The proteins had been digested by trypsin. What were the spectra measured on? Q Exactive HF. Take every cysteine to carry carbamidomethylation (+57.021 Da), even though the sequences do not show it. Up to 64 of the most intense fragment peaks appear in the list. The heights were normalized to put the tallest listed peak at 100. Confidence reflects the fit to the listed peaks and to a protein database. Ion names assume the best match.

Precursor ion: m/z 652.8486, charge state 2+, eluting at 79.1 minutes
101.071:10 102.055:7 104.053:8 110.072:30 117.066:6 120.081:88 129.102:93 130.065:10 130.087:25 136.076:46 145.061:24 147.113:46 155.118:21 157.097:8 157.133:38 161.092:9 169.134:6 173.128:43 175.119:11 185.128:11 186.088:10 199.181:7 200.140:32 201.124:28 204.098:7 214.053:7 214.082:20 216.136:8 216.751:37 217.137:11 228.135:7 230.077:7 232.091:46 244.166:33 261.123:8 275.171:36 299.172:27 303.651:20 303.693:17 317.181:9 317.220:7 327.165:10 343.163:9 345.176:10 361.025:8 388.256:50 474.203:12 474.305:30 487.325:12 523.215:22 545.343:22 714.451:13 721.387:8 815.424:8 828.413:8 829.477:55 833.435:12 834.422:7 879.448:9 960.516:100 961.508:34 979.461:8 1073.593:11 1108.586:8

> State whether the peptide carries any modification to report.
No modification to report.

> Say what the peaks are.
147.113 (y1) | 275.171 (y3) | 388.256 (y4) | 487.325 (y5) | 714.451 (y7) | 829.477 (y8) | 960.516 (y9) | 1073.593 (y10) | 145.061 (b2) | 232.091 (b3) | 345.176 (b4) | 129.102 (y1-H2O) | 130.087 (y1-NH3) | 200.140 (y2-H2O) | 201.124 (y2-NH3) | 214.082 (b3-H2O) | 327.165 (b4-H2O) | 117.066 (a2) | 204.098 (a3) | 317.181 (a4) | 343.163 (internal-DNL) | 474.203 (internal-IMDN) | 104.053 (imm M)

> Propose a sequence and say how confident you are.
SGSIMDNLVLGAK (prob. 99%)

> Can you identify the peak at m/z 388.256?
m/z 388.256 is assigned as y4, that is, the last 4 residues (LGAK), charge 1+.